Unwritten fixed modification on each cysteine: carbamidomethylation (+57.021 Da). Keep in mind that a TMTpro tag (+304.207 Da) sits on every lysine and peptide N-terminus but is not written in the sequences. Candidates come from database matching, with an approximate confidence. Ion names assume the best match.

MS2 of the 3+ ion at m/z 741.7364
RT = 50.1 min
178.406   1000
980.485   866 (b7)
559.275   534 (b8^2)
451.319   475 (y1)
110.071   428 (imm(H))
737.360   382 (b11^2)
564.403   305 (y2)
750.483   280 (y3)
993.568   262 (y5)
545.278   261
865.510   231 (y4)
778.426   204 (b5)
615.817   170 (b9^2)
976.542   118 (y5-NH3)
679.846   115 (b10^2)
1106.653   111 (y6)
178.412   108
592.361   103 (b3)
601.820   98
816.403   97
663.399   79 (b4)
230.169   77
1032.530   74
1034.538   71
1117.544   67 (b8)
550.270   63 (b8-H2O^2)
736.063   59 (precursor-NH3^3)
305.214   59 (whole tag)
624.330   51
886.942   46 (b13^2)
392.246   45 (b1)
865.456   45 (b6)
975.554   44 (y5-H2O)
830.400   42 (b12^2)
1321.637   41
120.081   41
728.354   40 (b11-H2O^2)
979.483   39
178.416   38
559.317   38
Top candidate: SSLADSDHLQDWLK
Confidence in the match: almost certain, 99%
Modifications: only the fixed ones | Molecular formula: C86[13C]14H157N21[15N]4O31 | Theoretical neutral mass: 2222.1828 Da | Intensity explained: 72% | Protein match: Ubiquitin carboxyl-terminal hydrolase 34 (USP34, Q70CQ2) | Taxon: Homo sapiens | Neutral mass: 2222.187 Da | Residues the ladder does not order: S2-L3

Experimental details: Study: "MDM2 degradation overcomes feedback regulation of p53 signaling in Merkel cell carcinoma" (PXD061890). The sample under study is from Homo sapiens. The study tests whether degrading MDM2 (KTX-049, KT-253) activates p53 more potently than inhibiting it (DS-3032) in Merkel cell carcinoma. In this dataset, virus-positive MCC cell lines MKL-1 and WaGa were treated in triplicate with DMSO, KTX-049 or DS-3032 for 1 or 24 h. Their proteomes were profiled by TMT multiplexing, with each run being one fraction of a cell-line plex. Proteins were subjected to digestion with trypsin. Instrument used: Orbitrap Fusion Lumos. Fragmentation used: HCD.